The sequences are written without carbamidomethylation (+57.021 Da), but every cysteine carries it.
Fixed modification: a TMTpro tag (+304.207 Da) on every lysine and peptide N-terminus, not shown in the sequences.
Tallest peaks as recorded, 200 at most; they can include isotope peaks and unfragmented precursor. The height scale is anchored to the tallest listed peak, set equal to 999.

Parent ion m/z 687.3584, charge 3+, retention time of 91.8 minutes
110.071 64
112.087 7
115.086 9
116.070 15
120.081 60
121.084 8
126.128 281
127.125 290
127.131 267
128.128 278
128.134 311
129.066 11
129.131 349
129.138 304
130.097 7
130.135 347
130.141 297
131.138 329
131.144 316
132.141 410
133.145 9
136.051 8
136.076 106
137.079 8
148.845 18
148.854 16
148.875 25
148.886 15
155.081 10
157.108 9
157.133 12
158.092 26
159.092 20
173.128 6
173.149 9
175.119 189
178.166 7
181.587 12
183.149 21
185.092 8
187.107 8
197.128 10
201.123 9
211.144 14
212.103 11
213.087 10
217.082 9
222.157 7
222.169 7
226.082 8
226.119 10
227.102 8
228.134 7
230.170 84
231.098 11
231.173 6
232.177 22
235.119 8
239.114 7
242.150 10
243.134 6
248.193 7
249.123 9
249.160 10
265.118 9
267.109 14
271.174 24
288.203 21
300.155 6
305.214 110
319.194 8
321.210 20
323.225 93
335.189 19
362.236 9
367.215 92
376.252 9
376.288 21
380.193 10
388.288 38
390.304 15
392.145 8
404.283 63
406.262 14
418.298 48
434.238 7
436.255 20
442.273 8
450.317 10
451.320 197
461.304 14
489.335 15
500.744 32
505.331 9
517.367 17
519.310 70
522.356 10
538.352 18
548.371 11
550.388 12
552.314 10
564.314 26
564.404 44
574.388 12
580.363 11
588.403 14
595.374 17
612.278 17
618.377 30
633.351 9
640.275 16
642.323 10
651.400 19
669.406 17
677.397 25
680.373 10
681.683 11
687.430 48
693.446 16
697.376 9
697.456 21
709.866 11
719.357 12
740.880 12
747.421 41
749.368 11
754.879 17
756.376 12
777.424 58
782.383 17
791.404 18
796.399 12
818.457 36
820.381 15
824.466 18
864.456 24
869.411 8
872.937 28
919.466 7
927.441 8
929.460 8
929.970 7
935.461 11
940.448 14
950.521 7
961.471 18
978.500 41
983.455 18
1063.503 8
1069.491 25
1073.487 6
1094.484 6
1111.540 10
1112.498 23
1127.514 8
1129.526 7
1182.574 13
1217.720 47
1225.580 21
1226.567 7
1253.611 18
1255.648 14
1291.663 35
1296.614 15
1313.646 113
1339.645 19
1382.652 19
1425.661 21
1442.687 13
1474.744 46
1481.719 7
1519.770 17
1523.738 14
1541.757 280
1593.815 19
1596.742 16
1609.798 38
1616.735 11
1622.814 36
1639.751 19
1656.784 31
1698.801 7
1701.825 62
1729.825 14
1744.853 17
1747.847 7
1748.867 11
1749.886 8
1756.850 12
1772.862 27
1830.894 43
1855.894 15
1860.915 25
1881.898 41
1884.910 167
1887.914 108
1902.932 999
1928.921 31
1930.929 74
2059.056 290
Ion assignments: reporter ion at 132.141; reporter ion at 129.131; reporter ion at 130.135; reporter ion at 131.138; reporter ion at 131.144; reporter ion at 128.134; reporter ion at 129.138; reporter ion at 130.141; reporter ion at 127.125; reporter ion at 126.128; y14 at 1541.757; reporter ion at 128.128; reporter ion at 127.131; y1 at 175.119; y12 at 1313.646; whole tag at 305.214; Imm-Y at 136.076; b2 at 519.310; b1 at 404.283; y7 at 777.424; y9 at 978.500; b4 at 747.421; b13 at 1609.798; b5 at 818.457; y15 at 1656.784; b3 at 618.377; b14 at 1772.862; y1-NH3 at 158.092; y2-NH3 at 271.174; y8 at 864.456; y10-NH3 at 1112.498; y11-NH3 at 1225.580; a1 at 376.288; y2 at 288.203; y13-NH3 at 1425.661; y15-NH3 at 1639.751; y9-NH3 at 961.471; y12-NH3 at 1296.614; y15-NH3^2 at 820.381; y14-H2O at 1523.738; y13 at 1442.687; precursor-NH3^3 at 681.683; y6 at 680.373; y4 at 552.314; internal PGA at 226.119; y1-H2O at 157.108; reporter ion at 133.145; Imm-Y+i at 137.079; Imm-R-NH3 at 112.087; y10 at 1129.526; y3-NH3 at 434.238; internal VEA at 300.155
Proposed peptides:
1. VDVEALENSPGATYIR and a sodium ion in place of a proton (+21.982 Da), position not fixed by the fragments (prob. 0.90)
Protein: Signal recognition particle subunit SRP72 (Srp72, F8VQC1)
Neutral mass: 2059.053 Da

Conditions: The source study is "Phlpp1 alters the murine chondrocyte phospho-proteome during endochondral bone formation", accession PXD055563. Sampled organism(s): Mus musculus. Conditions of this sample: material: chondrocytes; extract: total protein (unenriched); fraction: 07. Proteins were cut into peptides with trypsin. Instrument of acquisition: Orbitrap Fusion Lumos.